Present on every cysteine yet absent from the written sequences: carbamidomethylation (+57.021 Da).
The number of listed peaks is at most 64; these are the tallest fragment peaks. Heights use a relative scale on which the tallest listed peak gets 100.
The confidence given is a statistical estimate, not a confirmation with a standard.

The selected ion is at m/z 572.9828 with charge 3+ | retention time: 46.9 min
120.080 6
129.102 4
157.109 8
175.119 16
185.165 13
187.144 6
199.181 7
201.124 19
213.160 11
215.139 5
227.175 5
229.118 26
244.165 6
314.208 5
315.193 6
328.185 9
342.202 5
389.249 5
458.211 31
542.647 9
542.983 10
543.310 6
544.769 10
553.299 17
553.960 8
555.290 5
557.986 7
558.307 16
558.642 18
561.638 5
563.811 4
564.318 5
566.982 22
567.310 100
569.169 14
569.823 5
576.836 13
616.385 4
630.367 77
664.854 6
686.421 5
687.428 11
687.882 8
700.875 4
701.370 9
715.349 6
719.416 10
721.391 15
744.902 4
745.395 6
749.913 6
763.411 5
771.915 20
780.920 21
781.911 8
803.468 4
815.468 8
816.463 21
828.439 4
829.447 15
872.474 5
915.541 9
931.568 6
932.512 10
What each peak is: 175.119 y(1) +R | 389.249 y(3) +LT | 630.367 y(11) 2+ | 687.882 y(12) 2+ +D | 780.920 y(13) 2+ +W | 458.211 b(3) +RWD | 715.349 b(6) +LGS | 828.439 b(7) +L | 664.854 b(11) 2+ | 721.391 b(12) 2+ +L | 771.915 b(13) 2+ +T | 157.109 y(1)-H2O | 872.474 y(7)-NH3 | 763.411 b(13)-NH3 2+ | 315.193 a(2) | 566.982 prec-H2O 3+ | 567.310 prec-NH3 3+ | 187.144 int. LT-CO | 199.181 int. LL-CO | 201.124 int. SL | 215.139 int. LT | 227.175 int. LL | 229.118 int. DL
Possible identities:
#1 RWDLGSLCRALLTR (confidence 99%)
Theoretical neutral mass: 1715.9253 Da
Error: +0.7 ppm
Matched intensity: 55%
Bond coverage: 8 of 13
Observed mass: 1715.927 Da
Order not shown by the fragments: L4-S6, C8-L11

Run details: The experiment used HCD for fragmentation. These are synthetic peptides, not a digest.